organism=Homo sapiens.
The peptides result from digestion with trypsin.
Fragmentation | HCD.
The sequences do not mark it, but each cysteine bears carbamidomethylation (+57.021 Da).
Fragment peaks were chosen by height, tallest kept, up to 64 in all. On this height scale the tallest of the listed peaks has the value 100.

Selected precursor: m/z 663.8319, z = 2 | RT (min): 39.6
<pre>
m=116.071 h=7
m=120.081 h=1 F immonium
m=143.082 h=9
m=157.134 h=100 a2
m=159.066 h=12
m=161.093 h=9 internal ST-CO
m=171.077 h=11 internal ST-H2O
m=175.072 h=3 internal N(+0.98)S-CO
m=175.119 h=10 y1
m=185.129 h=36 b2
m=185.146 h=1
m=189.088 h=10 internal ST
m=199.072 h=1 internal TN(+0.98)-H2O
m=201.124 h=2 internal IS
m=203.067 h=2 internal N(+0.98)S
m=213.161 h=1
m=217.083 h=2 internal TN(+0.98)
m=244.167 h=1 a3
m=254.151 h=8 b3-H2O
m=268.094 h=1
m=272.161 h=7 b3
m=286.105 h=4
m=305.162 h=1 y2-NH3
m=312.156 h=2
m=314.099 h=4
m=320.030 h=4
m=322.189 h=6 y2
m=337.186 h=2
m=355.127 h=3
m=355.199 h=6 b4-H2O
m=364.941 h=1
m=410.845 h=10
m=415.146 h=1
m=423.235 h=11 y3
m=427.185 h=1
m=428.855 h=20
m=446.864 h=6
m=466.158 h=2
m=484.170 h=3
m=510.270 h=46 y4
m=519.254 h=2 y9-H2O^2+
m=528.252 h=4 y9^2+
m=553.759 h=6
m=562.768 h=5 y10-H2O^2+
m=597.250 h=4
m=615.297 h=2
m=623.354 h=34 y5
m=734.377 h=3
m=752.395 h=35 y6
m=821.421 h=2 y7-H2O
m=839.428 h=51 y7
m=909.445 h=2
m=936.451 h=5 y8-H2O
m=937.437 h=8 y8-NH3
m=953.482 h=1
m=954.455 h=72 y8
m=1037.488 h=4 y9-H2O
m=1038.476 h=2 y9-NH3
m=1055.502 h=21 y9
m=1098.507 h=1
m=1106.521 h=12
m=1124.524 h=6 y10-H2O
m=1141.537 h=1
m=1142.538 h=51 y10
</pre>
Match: AISTN(+0.98)SELSTFR
Confidence: 99%
PTMs: deamidation on N5; Molecular formula: C56H91N15O22; Calculated mass: 1325.6463 Da; Explained intensity: 82%; Species: Homo sapiens; Precursor neutral mass: 1325.649 Da; Residues the ladder does not order: A1-I2